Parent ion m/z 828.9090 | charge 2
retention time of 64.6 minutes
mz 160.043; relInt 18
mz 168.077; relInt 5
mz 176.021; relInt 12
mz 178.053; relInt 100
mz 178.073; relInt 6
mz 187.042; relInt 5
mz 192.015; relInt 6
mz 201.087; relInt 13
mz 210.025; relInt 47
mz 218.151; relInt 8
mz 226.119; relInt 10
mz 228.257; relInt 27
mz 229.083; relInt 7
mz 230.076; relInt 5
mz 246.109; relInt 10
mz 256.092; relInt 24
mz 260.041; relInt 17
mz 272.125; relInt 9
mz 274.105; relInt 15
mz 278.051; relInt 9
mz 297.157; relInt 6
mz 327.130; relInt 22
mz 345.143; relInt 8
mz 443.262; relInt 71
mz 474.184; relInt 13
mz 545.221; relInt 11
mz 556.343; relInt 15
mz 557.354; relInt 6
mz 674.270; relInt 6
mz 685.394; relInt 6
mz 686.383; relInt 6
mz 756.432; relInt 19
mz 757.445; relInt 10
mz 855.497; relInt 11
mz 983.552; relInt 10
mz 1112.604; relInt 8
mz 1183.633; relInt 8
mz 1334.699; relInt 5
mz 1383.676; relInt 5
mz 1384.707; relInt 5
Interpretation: [+57.0215]-DTAEAEQVAELPQAK
How sure: likely, 70%
Alternatives: D[+57.0215]TAEAEQVAELPQAK [unlikely, 5%]
The fragments leave the site open.
Neutral mass: 1655.803 Da
Annotation for the leading candidate:
- 443.262: y_4
- 256.092: b_2-H2O
- 327.130: b_3-H2O
- 756.432: y_7
- 274.105: b_2
- 556.343: y_5
- 201.087: int(AE)
- 474.184: b_4
- 855.497: y_8
- 545.221: b_5
- 226.119: int(PQ)
- 983.552: y_9
- 246.109: a_2
- 272.125: int(AEA)
- 345.143: b_3
- 1112.604: y_10
- 218.151: y_2
- 1183.633: y_11
- 297.157: int(PQA)
- 685.394: y_6
- 674.270: b_6

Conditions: organism=Temnothorax nylanderi. The protease here was trypsin. Instrument: Q Exactive HF; fragmentation: HCD.